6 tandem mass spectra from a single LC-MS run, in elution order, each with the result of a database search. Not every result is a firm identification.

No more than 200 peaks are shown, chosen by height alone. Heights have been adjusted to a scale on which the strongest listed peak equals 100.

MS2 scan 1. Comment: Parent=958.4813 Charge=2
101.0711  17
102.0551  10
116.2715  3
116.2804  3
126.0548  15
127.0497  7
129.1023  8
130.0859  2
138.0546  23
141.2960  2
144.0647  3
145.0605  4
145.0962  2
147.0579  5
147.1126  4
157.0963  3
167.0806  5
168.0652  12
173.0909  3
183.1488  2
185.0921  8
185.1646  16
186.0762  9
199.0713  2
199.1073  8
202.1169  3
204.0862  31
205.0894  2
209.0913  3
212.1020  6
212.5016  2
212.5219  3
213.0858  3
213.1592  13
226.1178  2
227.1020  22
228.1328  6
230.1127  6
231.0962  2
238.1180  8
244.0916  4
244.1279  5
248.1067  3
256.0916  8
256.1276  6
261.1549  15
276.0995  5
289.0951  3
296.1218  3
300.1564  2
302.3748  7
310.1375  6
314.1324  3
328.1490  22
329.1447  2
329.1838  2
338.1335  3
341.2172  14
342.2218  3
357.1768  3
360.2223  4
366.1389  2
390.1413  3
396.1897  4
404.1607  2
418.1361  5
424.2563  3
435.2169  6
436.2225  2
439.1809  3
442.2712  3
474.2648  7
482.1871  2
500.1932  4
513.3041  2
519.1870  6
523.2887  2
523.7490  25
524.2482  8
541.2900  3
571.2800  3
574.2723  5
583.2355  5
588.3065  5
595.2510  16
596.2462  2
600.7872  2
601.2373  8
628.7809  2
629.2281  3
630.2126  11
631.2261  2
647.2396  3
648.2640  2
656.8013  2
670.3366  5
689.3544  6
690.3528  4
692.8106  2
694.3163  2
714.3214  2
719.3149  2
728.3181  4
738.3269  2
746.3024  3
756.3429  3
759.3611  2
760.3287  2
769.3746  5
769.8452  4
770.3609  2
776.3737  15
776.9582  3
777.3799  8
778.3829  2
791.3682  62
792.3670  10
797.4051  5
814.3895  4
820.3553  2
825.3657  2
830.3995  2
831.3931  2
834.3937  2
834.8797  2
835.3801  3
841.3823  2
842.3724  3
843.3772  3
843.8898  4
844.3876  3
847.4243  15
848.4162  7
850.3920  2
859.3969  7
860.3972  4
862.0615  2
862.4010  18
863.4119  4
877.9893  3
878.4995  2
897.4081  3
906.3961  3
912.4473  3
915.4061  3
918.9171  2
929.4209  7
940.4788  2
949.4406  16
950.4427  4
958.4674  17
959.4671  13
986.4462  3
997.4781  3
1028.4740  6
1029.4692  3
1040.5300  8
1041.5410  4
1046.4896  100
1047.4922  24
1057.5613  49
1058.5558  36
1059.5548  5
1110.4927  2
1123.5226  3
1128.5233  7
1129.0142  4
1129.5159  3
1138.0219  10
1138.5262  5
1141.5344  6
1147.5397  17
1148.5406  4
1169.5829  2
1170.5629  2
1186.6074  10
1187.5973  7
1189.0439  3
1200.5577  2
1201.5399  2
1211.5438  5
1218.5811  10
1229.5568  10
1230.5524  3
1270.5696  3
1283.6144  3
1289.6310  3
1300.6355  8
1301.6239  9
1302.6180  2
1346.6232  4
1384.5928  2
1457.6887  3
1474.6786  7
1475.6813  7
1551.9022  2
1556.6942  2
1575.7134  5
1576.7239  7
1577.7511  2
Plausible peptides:
* IVQTC(cam)NE(me)PLASTNNVNK | 45%
Observed mass: 1914.948 Da
Matched peaks:
147.1126	y1
261.1549	y2
360.2223	y3
474.2648	y4
588.3065	y5
689.3544	y6
847.4243	y8
1057.5613	y10
1474.6786	y13
213.1592	b2
341.2172	b3
859.3969	b7
129.1023	y1-H2O
130.0859	y1-NH3
244.1279	y2-NH3
571.2800	y5-NH3
759.3611	y7-NH3
830.3995	y8-NH3
1040.5300	y10-NH3
843.8898	y15-NH3^2
424.2563	b4-H2O
841.3823	b7-H2O
842.3724	b7-NH3
185.1646	a2
831.3931	a7
958.4674	prec^2
329.1838	internal-VQT
390.1413	internal-QTC(cam)
418.1361	internal-C(cam)NE(me)
519.1870	internal-TC(cam)NE(me)
101.0711	imm Q
342.2218	b3+i
690.3528	y6+i
843.3772	b7-NH3+i
844.3876	y15-NH3^2+i
848.4162	y8+i
860.3972	b7+i
1041.5410	y10-NH3+i
1058.5558	y10+i
1059.5548	y10+2i
1475.6813	y13+i

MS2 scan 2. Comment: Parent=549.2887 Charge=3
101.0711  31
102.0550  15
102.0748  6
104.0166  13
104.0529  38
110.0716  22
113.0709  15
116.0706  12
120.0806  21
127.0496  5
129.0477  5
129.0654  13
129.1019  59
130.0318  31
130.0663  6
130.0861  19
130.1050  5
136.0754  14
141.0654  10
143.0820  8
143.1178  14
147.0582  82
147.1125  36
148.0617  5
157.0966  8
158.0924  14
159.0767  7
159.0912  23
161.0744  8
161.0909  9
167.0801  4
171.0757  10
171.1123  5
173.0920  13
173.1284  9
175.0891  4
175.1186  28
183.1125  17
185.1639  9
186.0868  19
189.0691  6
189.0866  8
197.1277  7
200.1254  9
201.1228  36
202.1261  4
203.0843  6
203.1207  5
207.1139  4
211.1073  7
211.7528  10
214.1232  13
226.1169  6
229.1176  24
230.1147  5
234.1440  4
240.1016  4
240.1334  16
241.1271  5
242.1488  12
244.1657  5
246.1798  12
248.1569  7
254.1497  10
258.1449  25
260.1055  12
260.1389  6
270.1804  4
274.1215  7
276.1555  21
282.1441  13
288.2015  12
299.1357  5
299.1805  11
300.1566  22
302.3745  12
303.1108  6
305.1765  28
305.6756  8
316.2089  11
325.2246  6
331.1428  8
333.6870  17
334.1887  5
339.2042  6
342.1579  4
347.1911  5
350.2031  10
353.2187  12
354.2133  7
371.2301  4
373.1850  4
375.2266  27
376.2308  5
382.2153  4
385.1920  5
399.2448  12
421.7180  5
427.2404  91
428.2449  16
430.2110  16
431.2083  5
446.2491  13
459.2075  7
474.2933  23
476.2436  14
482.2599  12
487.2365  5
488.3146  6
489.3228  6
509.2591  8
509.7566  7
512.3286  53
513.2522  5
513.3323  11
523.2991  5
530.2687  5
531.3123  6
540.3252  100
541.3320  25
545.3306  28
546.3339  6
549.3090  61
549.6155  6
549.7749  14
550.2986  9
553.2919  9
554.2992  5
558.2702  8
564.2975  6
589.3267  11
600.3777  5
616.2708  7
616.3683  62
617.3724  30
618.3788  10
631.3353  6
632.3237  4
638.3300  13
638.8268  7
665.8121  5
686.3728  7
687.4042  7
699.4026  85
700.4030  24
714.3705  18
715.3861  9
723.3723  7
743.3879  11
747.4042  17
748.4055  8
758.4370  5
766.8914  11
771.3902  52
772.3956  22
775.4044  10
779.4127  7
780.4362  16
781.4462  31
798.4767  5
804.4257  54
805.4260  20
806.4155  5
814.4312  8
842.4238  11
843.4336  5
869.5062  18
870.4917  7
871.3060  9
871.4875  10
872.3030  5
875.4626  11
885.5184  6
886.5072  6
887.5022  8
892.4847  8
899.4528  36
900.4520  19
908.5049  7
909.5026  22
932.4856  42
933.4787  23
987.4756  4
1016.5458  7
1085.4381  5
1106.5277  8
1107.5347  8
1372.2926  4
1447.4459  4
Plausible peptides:
* RAAQLC(pam)GAGMAAVVEK | 90%
Observed mass: 1644.844 Da
Matched peaks:
147.1125	y1
276.1555	y2
375.2266	y3
474.2933	y4
545.3306	y5
616.3683	y6
747.4042	y7
804.4257	y8
875.4626	y9
932.4856	y10
1106.5277	y11
299.1805	b3
427.2404	b4
214.1232	b4^2
540.3252	b5
714.3705	b6
771.3902	b7
842.4238	b8
421.7180	b8^2
899.4528	b9
129.1019	y1-H2O
130.0861	y1-NH3
258.1449	y2-H2O
130.0663	y2-NH3^2
523.2991	b5-NH3
399.2448	a4
512.3286	a5
686.3728	a6
743.3879	a7
814.4312	a8
186.0868	internal-GAG
242.1488	internal-AAV
260.1055	internal-AGM
270.1804	internal-AVV
274.1215	internal-MAA
303.1108	internal-C(pam)GA
331.1428	internal-AGMA
373.1850	internal-MAAV
487.2365	internal-AQLC(pam)
101.0711	imm Q
102.0550	imm E
104.0529	imm M
102.0748	imm Q+i
376.2308	y3+i
428.2449	b4+i
513.3323	a5+i
541.3320	b5+i
546.3339	y5+i
617.3724	y6+i
618.3788	y6+2i
715.3861	b6+i
748.4055	y7+i
772.3956	b7+i
805.4260	y8+i
806.4155	y8+2i
843.4336	b8+i
900.4520	b9+i
933.4787	y10+i
1107.5347	y11+i

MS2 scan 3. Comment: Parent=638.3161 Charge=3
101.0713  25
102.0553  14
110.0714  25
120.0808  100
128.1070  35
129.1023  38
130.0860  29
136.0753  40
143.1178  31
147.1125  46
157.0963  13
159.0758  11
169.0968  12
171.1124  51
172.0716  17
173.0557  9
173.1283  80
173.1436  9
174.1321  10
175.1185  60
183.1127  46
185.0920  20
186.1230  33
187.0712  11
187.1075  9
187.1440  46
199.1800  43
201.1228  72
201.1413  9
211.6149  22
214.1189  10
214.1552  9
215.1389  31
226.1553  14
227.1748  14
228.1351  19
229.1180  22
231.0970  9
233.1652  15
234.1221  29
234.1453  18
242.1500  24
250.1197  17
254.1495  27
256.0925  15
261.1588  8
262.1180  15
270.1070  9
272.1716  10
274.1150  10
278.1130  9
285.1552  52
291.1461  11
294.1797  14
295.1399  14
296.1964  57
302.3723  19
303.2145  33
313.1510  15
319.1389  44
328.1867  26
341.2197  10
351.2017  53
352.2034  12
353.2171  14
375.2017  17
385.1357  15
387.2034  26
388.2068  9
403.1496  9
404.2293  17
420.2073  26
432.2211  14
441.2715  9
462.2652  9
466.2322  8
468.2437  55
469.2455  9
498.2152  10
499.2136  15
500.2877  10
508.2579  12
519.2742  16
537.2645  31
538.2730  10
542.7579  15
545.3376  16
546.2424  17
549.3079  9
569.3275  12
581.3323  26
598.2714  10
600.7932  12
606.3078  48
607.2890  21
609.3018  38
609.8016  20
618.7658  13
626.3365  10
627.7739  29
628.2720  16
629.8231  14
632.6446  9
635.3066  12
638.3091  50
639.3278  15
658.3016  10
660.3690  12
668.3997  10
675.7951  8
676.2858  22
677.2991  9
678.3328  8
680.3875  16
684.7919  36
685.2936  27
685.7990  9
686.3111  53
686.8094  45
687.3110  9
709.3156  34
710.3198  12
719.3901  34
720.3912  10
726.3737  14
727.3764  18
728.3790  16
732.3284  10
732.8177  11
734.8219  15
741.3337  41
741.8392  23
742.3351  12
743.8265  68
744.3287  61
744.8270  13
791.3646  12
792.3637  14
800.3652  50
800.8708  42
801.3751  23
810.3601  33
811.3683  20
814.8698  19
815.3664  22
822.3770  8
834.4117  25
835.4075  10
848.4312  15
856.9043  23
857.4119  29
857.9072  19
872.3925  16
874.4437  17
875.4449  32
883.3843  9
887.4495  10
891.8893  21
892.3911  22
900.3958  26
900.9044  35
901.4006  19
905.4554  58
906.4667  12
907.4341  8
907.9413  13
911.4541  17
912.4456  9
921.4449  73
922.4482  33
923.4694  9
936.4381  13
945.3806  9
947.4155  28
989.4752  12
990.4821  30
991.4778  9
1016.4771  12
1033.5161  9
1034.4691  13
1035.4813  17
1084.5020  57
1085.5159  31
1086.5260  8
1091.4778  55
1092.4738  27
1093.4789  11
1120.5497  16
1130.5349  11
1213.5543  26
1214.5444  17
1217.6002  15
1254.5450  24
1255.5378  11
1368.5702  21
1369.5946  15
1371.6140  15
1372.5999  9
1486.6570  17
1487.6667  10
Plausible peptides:
* VTLLDGTEYSC(pam)DLEKR | 75%
Observed mass: 1911.926 Da
Matched peaks:
175.1185	y1
303.2145	y2
545.3376	y4
660.3690	y5
834.4117	y6
921.4449	y7
1084.5020	y8
542.7579	y8^2
1213.5543	y9
607.2890	y9^2
1371.6140	y11
686.3111	y11^2
1486.6570	y12
743.8265	y12^2
800.3652	y13^2
856.9043	y14^2
907.4341	y15^2
201.1228	b2
598.2714	y9-H2O^2
677.2991	y11-H2O^2
734.8219	y12-H2O^2
791.3646	y13-H2O^2
183.1127	b2-H2O
296.1964	b3-H2O
581.3323	b6-H2O
173.1283	a2
632.6446	prec-NH3^3
638.3091	prec^3
403.1496	internal-DGTE
102.0553	imm E
136.0753	imm Y
174.1321	a2+i
686.8094	y11^2+i
687.3110	y11^2+2i
744.3287	y12^2+i
744.8270	y12^2+2i
800.8708	y13^2+i
801.3751	y13^2+2i
835.4075	y6+i
857.4119	y14^2+i
857.9072	y14^2+2i
907.9413	y15^2+i
922.4482	y7+i
1085.5159	y8+i
1086.5260	y8+2i
1214.5444	y9+i
1372.5999	y11+i
1487.6667	y12+i

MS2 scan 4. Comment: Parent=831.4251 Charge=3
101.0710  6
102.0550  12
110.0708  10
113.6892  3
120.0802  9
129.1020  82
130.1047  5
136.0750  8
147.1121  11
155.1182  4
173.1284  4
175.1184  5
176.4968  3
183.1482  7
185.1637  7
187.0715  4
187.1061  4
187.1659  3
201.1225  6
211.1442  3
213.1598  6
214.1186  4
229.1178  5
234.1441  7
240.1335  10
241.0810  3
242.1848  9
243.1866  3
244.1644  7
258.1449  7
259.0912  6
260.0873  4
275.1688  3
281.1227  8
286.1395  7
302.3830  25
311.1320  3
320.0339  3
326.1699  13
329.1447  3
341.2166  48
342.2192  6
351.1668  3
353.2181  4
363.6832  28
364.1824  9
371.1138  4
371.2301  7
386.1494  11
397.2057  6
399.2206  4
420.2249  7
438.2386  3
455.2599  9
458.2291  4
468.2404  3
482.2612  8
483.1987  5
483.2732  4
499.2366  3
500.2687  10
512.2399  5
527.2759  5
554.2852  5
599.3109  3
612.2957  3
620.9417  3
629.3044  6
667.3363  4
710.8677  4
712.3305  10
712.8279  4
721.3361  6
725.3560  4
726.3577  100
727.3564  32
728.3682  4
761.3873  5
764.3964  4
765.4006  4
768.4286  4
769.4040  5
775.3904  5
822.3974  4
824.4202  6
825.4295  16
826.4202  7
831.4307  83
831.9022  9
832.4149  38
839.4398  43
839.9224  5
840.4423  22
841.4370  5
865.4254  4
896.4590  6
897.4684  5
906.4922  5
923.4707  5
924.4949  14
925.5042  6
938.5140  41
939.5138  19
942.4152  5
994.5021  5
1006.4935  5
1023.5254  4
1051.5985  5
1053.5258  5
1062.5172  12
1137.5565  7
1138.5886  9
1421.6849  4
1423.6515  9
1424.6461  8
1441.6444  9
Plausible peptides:
* EKIEPIDVEEGDSIVLPC(pam)NPPK | 90%
Observed mass: 2491.253 Da
Matched peaks:
147.1121	y1
244.1644	y2
341.2166	y3
455.2599	y4
629.3044	y5
726.3577	y6
363.6832	y6^2
839.4398	y7
420.2249	y7^2
938.5140	y8
1051.5985	y9
258.1449	b2
371.2301	b3
500.2687	b4
825.4295	b7
924.4949	b8
1053.5258	b9
527.2759	b9^2
1441.6444	b13
721.3361	b13^2
129.1020	y1-H2O
438.2386	y4-NH3
1421.6849	y13-H2O
240.1335	b2-H2O
353.2181	b3-H2O
482.2612	b4-H2O
906.4922	b8-H2O
1423.6515	b13-H2O
712.3305	b13-H2O^2
923.4707	b17-H2O^2
102.0550	a1
831.4307	prec^3
173.1284	internal-SI-CO
183.1482	internal-PI-CO
185.1637	internal-IV-CO
187.0715	internal-EG
201.1225	internal-SI
211.1442	internal-PI
213.1598	internal-IV
229.1178	internal-ID
241.0810	internal-EE-H2O
242.1848	internal-KI
259.0912	internal-EE
260.0873	internal-GDS
326.1699	internal-PID
386.1494	internal-PC(pam)N
483.1987	internal-PC(pam)NP
499.2366	internal-LPC(pam)N
554.2852	internal-PIDVE
130.1047	y1-H2O+i
243.1866	internal-KI+i
342.2192	y3+i
364.1824	y6^2+i
483.2732	b4-H2O+i
712.8279	b13-H2O^2+i
727.3564	y6+i
728.3682	y6+2i
826.4202	b7+i
840.4423	y7+i
841.4370	y7+2i
925.5042	b8+i
939.5138	y8+i
1424.6461	b13-H2O+i

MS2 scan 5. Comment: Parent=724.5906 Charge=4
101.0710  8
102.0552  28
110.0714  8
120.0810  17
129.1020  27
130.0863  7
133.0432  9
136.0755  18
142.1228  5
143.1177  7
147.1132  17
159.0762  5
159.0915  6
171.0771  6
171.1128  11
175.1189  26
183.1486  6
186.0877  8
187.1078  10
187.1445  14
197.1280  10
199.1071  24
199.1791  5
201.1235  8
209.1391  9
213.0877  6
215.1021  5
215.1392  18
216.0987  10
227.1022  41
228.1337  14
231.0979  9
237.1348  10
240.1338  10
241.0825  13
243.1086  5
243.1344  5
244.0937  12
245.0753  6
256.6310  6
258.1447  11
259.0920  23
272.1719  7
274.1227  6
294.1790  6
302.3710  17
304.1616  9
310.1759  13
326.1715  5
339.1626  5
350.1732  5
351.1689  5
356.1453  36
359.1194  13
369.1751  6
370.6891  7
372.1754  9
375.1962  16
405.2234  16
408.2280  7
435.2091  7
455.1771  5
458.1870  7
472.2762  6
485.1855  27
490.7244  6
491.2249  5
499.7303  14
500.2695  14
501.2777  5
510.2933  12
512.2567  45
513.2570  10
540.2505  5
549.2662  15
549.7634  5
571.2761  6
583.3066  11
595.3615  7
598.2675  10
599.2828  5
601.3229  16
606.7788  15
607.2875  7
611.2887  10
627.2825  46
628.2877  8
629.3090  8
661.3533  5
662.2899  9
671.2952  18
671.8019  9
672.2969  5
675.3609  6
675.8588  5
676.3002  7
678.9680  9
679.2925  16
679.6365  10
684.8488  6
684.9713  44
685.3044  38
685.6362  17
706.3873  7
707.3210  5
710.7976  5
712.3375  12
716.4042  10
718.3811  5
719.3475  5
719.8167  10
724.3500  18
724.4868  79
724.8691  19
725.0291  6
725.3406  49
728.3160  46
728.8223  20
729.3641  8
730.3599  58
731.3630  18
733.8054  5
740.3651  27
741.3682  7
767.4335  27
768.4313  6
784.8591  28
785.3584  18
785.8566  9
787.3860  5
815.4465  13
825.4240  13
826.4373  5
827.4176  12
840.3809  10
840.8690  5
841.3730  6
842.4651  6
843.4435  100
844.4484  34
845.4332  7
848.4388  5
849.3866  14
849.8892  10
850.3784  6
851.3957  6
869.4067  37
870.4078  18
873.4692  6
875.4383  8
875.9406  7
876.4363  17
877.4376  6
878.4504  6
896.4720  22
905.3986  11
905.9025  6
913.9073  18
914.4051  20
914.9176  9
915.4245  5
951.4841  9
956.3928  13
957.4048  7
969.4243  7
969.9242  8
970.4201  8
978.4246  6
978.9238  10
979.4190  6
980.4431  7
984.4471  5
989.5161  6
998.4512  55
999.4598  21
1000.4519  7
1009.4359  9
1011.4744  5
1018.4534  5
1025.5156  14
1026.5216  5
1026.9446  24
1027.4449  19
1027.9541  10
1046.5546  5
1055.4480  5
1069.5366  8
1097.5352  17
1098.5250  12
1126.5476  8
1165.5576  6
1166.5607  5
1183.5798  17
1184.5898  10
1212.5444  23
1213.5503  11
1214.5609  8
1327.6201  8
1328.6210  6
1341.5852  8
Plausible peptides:
* LTQ(deam)KEEIPEEELNEDVEEIDHAER | 95%
Observed mass: 2894.333 Da
Matched peaks:
175.1189	y1
304.1616	y2
375.1962	y3
512.2567	y4
256.6310	y4^2
627.2825	y5
740.3651	y6
370.6891	y6^2
869.4067	y7
435.2091	y7^2
998.4512	y8
499.7303	y8^2
1097.5352	y9
549.2662	y9^2
1212.5444	y10
606.7788	y10^2
1341.5852	y11
671.2952	y11^2
728.3160	y12^2
784.8591	y13^2
849.3866	y14^2
913.9073	y15^2
978.4246	y16^2
1026.9446	y17^2
684.9713	y17^3
851.3957	y21^3
215.1392	b2
472.2762	b4
601.3229	b5
730.3599	b6
843.4435	b7
1069.5366	b9
1327.6201	b11
980.4431	y8-H2O
490.7244	y8-H2O^2
540.2505	y9-H2O^2
598.2675	y10-NH3^2
662.2899	y11-H2O^2
719.8167	y12-NH3^2
840.3809	y14-H2O^2
840.8690	y14-NH3^2
905.3986	y15-NH3^2
969.4243	y16-H2O^2
1018.4534	y17-NH3^2
197.1280	b2-H2O
326.1715	b3-H2O
583.3066	b5-H2O
712.3375	b6-H2O
825.4240	b7-H2O
187.1445	a2
815.4465	a7
187.1078	internal-DV-CO
199.1071	internal-PE-CO
213.0877	internal-TQ(deam)-H2O
215.1021	internal-DV
216.0987	internal-NE-CO
227.1022	internal-PE
228.1337	internal-LN
231.0979	internal-TQ(deam)
241.0825	internal-EE-H2O
243.1344	internal-EI
244.0937	internal-NE
245.0753	internal-ED
258.1447	internal-Q(deam)K
259.0920	internal-EE
356.1453	internal-PEE
359.1194	internal-NED
372.1754	internal-EEI
458.1870	internal-NEDV
485.1855	internal-PEEE
500.2695	internal-KEEI
102.0552	imm E
110.0714	imm H
491.2249	y8-H2O^2+i
501.2777	internal-KEEI+i
513.2570	y4+i
549.7634	y9^2+i
607.2875	y10^2+i
628.2877	y5+i
671.8019	y11^2+i
672.2969	y11^2+2i
685.3044	y17^3+i
685.6362	y17^3+2i
728.8223	y12^2+i
731.3630	b6+i
741.3682	y6+i
785.3584	y13^2+i
785.8566	y13^2+2i
826.4373	b7-H2O+i
841.3730	y14-NH3^2+i
844.4484	b7+i
849.8892	y14^2+i
850.3784	y14^2+2i
870.4078	y7+i
905.9025	y15-NH3^2+i
914.4051	y15^2+i
914.9176	y15^2+2i
915.4245	y15^2+3i
969.9242	y16-H2O^2+i
970.4201	y16-H2O^2+2i
978.9238	y16^2+i
979.4190	y16^2+2i
999.4598	y8+i
1000.4519	y8+2i
1027.4449	y17^2+i
1027.9541	y17^2+2i
1098.5250	y9+i
1213.5503	y10+i
1214.5609	y10+2i
1328.6210	b11+i

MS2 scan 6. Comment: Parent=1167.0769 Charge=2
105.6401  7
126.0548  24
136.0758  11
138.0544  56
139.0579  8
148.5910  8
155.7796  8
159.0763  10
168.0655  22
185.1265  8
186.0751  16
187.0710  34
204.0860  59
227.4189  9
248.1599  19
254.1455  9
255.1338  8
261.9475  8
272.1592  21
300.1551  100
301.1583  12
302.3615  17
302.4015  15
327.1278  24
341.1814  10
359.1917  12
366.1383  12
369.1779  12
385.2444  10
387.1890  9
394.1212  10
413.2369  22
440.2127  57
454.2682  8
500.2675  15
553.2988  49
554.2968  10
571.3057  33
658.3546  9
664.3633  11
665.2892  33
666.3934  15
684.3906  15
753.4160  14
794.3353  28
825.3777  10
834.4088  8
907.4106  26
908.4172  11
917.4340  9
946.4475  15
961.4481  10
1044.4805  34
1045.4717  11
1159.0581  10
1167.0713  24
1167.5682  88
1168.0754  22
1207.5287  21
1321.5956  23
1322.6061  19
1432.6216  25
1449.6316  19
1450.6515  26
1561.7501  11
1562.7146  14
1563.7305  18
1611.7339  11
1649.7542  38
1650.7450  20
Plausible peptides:
* DALLSALSIQNYHLEC(cam)NE(me)TK | 75%
* DALLSALSIQNYHLE(me)C(cam)NETK | 5%
Same sequence; the site is what is uncertain.
Observed mass: 2332.139 Da
Matched peaks (top candidate):
248.1599	y2
665.2892	y5
794.3353	y6
907.4106	y7
1044.4805	y8
1207.5287	y9
1321.5956	y10
1449.6316	y11
1562.7146	y12
1649.7542	y13
825.3777	y13^2
917.4340	y15^2
187.0710	b2
300.1551	b3
413.2369	b4
500.2675	b5
571.3057	b6
684.3906	b7
1432.6216	y11-NH3
553.2988	b6-H2O
753.4160	b8-H2O
159.0763	a2
272.1592	a3
385.2444	a4
1167.0713	prec^2
185.1265	internal-AL
359.1917	internal-SALS
136.0758	imm Y
301.1583	b3+i
554.2968	b6-H2O+i
908.4172	y7+i
1045.4717	y8+i
1322.6061	y10+i
1450.6515	y11+i
1563.7305	y12+i
1650.7450	y13+i

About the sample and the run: The study's record names Mus musculus and Rattus norvegicus. Multi-epitope affinity purifications with many antibodies against synaptic proteins, using solubilized mouse brain membranes, were analysed by label-free MS to map trans-synaptic protein networks; IgG and target-knockout APs serve as negative controls. Knockdown of the tetraspanin T178B in cultured neurons tested its role in the Neurexin-T178-PTPR core module. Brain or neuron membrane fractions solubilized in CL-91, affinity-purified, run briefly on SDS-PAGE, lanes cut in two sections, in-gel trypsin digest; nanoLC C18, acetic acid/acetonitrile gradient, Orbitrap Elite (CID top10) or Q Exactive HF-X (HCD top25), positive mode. The sample: material: brain membrane fraction; treatment: none (input membranes); method: Q Exactive HF-X, HCD top25. Enzymatic digestion was performed using trypsin. Fragmentation type: HCD.